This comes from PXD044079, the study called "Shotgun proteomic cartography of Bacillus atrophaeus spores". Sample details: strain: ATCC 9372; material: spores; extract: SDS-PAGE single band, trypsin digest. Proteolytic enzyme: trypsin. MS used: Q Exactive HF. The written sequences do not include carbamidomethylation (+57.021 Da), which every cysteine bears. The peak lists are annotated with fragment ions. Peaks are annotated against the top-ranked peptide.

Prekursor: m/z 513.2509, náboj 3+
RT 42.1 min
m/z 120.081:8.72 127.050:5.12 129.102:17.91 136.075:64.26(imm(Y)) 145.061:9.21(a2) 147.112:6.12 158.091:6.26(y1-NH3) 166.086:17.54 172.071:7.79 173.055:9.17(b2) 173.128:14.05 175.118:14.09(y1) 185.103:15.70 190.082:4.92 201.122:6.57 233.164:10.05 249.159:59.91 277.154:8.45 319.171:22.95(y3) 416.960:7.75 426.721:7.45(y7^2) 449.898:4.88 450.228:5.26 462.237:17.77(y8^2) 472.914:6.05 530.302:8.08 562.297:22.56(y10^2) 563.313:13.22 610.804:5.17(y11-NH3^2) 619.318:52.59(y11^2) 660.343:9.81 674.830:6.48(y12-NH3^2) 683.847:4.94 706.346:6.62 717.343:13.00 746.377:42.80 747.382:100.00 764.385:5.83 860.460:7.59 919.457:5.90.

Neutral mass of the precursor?
Take the m/z, subtract 1.00728, multiply what remains by 3, and you get 1536.731 Da.

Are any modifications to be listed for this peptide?
No, there is none to report.

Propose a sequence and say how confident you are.
DGQNVTAYRVDGSR
Reliability: 99%